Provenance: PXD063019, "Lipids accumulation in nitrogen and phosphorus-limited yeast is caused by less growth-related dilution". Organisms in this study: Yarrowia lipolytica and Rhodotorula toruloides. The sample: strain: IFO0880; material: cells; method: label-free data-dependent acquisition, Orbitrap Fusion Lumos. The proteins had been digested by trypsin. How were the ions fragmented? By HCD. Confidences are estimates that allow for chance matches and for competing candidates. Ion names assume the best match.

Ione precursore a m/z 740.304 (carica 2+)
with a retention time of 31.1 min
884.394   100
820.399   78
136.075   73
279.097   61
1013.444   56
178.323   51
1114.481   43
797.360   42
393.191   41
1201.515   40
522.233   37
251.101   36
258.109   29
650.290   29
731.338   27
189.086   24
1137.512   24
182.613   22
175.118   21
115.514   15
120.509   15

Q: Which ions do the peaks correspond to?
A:
| m/z | ion |
|---|---|
| 175.118 | y1 +R |
| 393.191 | y3 +AM[Oxidation] |
| 522.233 | y4 +E |
| 650.290 | y5 +Q |
| 797.360 | y6 +F |
| 884.394 | y7 +S |
| 1114.481 | y9 +TE |
| 1201.515 | y10 +S |
| 279.097 | b2 +YD |
| 820.399 | y7-CH4SO |
| 1137.512 | y10-CH4SO |
| 251.101 | a2 |
| 189.086 | int(ST) |
| 258.109 | int(QE) |
| 136.075 | immonium Y |

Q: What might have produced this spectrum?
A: YDSTESFQEAM[Oxidation]R
Est. probability: 0.99

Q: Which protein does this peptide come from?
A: Uncharacterized protein (Rt10032_c01g0206, A0A511K773, Rhodotorula toruloides), residues 1063 to 1074 (shared; other genes: 2).